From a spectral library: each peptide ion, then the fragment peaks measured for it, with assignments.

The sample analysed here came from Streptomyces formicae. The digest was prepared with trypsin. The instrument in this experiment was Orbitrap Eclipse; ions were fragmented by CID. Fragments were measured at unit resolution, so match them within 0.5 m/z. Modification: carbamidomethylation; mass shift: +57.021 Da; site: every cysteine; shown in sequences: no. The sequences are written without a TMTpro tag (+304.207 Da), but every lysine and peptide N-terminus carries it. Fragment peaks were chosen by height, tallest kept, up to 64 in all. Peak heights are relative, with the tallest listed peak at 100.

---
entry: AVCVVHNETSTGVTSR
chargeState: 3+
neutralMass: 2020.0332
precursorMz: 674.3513
mass: [318.2,363.2,376.3,447.2,471.7,475.4,485.8,486.4,519.2,542.8,543.4,560.4,565.3,586.3,594.8,595.4,607.4,607.9,608.4,620.3,621.7,635.4,636.4,638.7,639.4,642.5,643.3,644.3,647.8,648.3,649.1,653.6,656.5,657.9,658.7,660.1,662.3,662.8,665.3,692.3,707.4,734.5,735.5,742.9,808.5,809.4,830.0,833.5,834.5,880.8,924.4,931.0,931.4,932.5,933.0,933.5,934.0,937.5,938.4,1034.4,1051.5,1052.5,1188.6,1189.6]
abundance: [4.7,5.6,4.8,8.7,6.9,7.0,29.8,5.5,5.6,23.0,7.7,5.4,5.3,7.9,51.3,13.0,31.4,12.0,8.5,7.7,8.1,13.3,6.5,5.0,20.4,7.7,11.1,15.6,5.9,5.6,6.3,5.2,100.0,12.3,38.0,4.6,8.7,20.2,9.2,6.9,16.1,31.5,6.8,4.7,31.0,8.2,6.9,64.5,13.3,7.2,6.8,6.0,4.6,5.6,10.2,32.8,17.9,21.0,7.7,5.3,46.6,21.0,19.9,7.5]
label: [null,"y3","b1",null,null,"b2","b6++",null,"y5","b7++",null,null,null,null,"y11++",null,"a3 or b8++",null,null,"y6",null,"b3","b3 M+1",null,null,null,null,"y12++",null,null,null,null,null,"b9++",null,null,null,null,null,null,"y7","b4","b4 M+1","b11-H2O++","y8","y8 M+1","b13++","b5","b5 M+1",null,null,null,null,null,null,null,null,"y9","y9 M+1","y10-NH3","y10","y10 M+1","y11","y11 M+1"]
Confidence: high

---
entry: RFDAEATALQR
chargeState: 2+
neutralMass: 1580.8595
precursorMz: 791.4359
mass: [419.2,461.3,548.4,583.8,608.4,625.5,626.4,631.4,640.5,648.9,659.4,660.4,667.8,690.4,702.3,704.5,705.4,706.4,713.4,722.5,723.4,724.3,752.4,752.9,756.4,757.0,759.4,760.5,760.9,761.4,762.0,769.5,770.5,771.0,773.5,774.0,774.5,782.4,782.9,841.5,859.4,860.3,906.4,923.5,956.4,957.5,974.5,1121.6,1122.6,1166.6,1251.8,1279.7,1379.9,1403.8,1404.8,1405.6,1406.7,1407.8,1408.7,1409.7,1410.8,1424.8,1425.8,1426.7]
abundance: [3.5,6.6,4.4,12.6,3.6,5.2,5.2,2.8,12.3,2.8,34.5,4.5,4.7,2.8,3.1,26.9,3.1,9.0,6.3,3.8,92.2,9.7,6.6,3.3,3.9,2.9,2.9,4.0,5.7,83.0,12.5,21.3,22.3,3.4,24.2,7.2,34.0,32.9,60.7,3.4,100.0,10.4,4.8,31.2,3.0,4.2,9.3,23.5,3.5,8.7,3.0,11.3,3.7,3.0,5.7,3.6,3.5,37.7,9.0,7.9,4.1,6.2,8.8,3.8]
label: [null,"b1",null,"b8++","b2",null,null,null,"b9++",null,"y6","y6 M+1",null,null,null,"b10++",null,"b3-NH3",null,null,"b3","b3 M+1",null,null,null,null,null,null,null,null,null,null,"y7-H2O",null,null,null,null,null,"parent-H2O++","y8-H2O","y8","y8 M+1","b5-NH3","b5","y9-H2O","y9-NH3","y9","y10","y10 M+1","b8","a9","b9",null,null,null,null,null,"b10","b10 M+1",null,null,null,null,null]
Confidence: high

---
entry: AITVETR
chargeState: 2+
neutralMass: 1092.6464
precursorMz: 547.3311
mass: [175.1,230.2,232.2,259.2,276.2,276.6,277.2,305.3,370.2,376.2,388.3,409.8,451.3,473.2,473.6,489.4,495.2,504.2,512.3,512.7,514.3,516.3,519.4,521.2,521.8,522.5,525.3,526.2,526.6,529.3,529.8,530.3,533.2,538.4,541.4,572.4,590.3,605.5,671.4,689.5,718.5,789.6,790.5,818.5,819.5,862.6,864.5,919.5,932.5,933.5,934.6,935.6,936.6,937.6,938.6,939.6,962.4,964.4]
abundance: [3.8,1.7,2.1,2.2,57.2,2.7,1.3,1.4,1.9,5.6,1.5,1.1,2.3,1.1,1.3,5.5,1.6,1.5,2.3,3.2,1.2,2.2,1.4,38.7,1.7,1.2,7.8,5.9,1.6,4.1,2.1,2.0,1.6,15.7,1.5,1.1,4.7,3.2,1.7,10.3,5.7,1.2,3.2,100.0,5.2,1.7,4.5,6.4,3.4,23.5,7.6,10.7,22.9,20.0,12.0,11.6,1.6,2.2]
label: ["y1",null,null,"y2-NH3","y2",null,null,null,null,"b1",null,null,null,null,null,"b2",null,null,null,null,null,null,null,null,null,null,null,null,null,null,null,null,null,"parent-H2O++",null,null,"b3","y5",null,"b4","y6",null,"a5","b5","b5 M+1",null,null,"b6",null,null,null,null,null,null,null,null,null,null]
Confidence: high

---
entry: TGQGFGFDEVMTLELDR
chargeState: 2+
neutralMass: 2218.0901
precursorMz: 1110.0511
mass: [403.2,406.3,532.2,591.5,645.4,648.3,746.4,767.5,768.4,795.5,796.5,852.5,877.4,878.4,976.5,977.5,999.6,1000.6,1070.5,1075.4,1075.9,1076.3,1079.5,1087.6,1088.5,1089.0,1089.6,1092.6,1093.0,1101.6,1114.6,1115.6,1220.6,1221.5,1221.8,1243.6,1244.5,1342.7,1343.6,1344.7,1368.7,1424.7,1425.8,1473.7,1474.7,1557.7,1572.7,1574.8,1575.8,1628.8,1629.8,1630.9,1669.8,1670.8,1688.9,1740.6,1813.9,1814.8,1816.8,1817.9,1915.9,1931.0,1987.8,1990.9]
abundance: [7.1,8.7,4.5,18.4,6.8,9.7,10.7,6.3,4.4,19.4,10.4,6.8,11.1,10.8,14.1,11.4,10.7,4.4,3.7,100.0,76.3,4.7,6.5,22.4,34.2,5.7,7.2,12.6,5.8,5.8,8.9,6.7,8.8,8.2,5.4,11.9,21.5,13.7,17.9,3.8,9.5,20.4,36.5,8.5,17.2,3.4,13.6,3.1,7.1,9.3,36.8,5.3,3.9,4.2,8.9,5.2,6.9,30.7,5.6,15.3,8.4,5.3,4.1,10.8]
label: ["y3","b1","y4","b3","y5","b4","y6","a5",null,"b5","b5 M+1","b6","y7",null,"y8",null,"b7","b7 M+1",null,null,null,null,null,"y9-H2O","y9-NH3",null,null,null,null,null,"b8","b8 M+1","y10","y10 M+1",null,"b9",null,"b10",null,null,null,"y12",null,"b11",null,"b12-NH3",null,"b12",null,"y14",null,null,"b13-H2O",null,null,null,"y16",null,"b14",null,null,null,null,null]
Confidence: high